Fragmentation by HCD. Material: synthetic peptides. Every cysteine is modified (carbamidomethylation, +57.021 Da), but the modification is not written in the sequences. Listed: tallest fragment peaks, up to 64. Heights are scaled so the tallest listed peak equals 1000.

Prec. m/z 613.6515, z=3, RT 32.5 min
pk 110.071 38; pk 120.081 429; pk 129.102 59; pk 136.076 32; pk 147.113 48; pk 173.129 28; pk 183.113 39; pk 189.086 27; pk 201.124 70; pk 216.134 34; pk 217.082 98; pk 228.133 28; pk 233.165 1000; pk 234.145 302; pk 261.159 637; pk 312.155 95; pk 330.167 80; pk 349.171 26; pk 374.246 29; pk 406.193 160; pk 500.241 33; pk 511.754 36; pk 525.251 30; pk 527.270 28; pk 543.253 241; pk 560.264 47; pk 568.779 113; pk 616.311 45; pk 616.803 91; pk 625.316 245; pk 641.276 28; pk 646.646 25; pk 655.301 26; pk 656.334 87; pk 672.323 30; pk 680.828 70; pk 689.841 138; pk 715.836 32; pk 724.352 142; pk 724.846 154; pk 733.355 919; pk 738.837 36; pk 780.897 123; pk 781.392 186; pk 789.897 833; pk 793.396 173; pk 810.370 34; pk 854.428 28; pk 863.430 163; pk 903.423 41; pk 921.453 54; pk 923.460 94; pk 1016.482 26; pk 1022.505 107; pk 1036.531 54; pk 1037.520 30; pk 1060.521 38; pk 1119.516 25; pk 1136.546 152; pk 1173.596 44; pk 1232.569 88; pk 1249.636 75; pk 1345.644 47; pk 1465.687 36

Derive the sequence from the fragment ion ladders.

Neutral mass 1837.933 Da (precursor m/z 613.6515, 3+).

y series read C-terminus first; origin at water plus a proton (19.018):
y1 147.113: +128.095 = K
y2 234.145: +87.032 = S
y3 349.171: +115.026 = D
y4 406.193: +57.022 = G
y5 543.253: +137.060 = H
y6 656.334: +113.081 = L/I
y7 793.396: +137.062 = H
y8 921.453: +128.057 = Q
y9 1022.505: +101.052 = T
y10 1136.546: +114.041 = N
y11 1249.636: +113.090 = L/I
Spacing between the final y ion and MH+: 589.30 = a stretch of undetermined residues

Reading the b ions from the N-terminus, with a proton (1.007) as the start:
b2 261.159: +260.152 = a gap, perhaps F + L/I
b3 374.246: +113.087 = L/I

b 374.246 plus y 1249.636 differs from the neutral mass plus two protons by 216.07 = a gap, perhaps D + T, or E + S

These steps get as far as <260.152>L<216.07>LNTQHLHGDSK, leaving the gaps open. Read L as L or I.

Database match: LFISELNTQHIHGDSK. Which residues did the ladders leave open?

260.152: LF, 260.152 by calculation
216.07: SE, 216.075 by calculation
The whole peptide comes to 1837.932 Da, against 1837.933 measured.

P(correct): 0.99
Peaks accounted for:
- a2, 233.165
- y13++, 733.355
- y14++, 789.897
- b2, 261.159
- immonium F, 120.081
- y2, 234.145
- y11++, 625.316
- y5, 543.253
- y14-H2O++ isotope, 781.392
- y7, 793.396
- y15++, 863.430
- y4, 406.193
- y13-NH3++, 724.846
- y10, 1136.546
- y13-H2O++, 724.352
- y12++, 689.841
- y14-H2O++, 780.897
- y10++, 568.779
- y9, 1022.505
- int. SE, 217.082
- int. ISE-H2O, 312.155
- y11-NH3++, 616.803
- y6, 656.334
- int. ISE, 330.167
- y11, 1249.636
- int. IS, 201.124
- y12-H2O++, 680.828
- y1-H2O, 129.102
- y8, 921.453
- y1, 147.113
- y10-NH3++, 560.264
- y11-H2O++, 616.311
- int. IS-H2O, 183.113
- immonium H, 110.071
- y9++, 511.754
- y2-H2O, 216.134
- b3, 374.246
- int. IS-CO, 173.129
- int. LN, 228.133
- y15-H2O++, 854.428
- int. SE-CO, 189.086
- y3, 349.171
- y10-NH3, 1119.516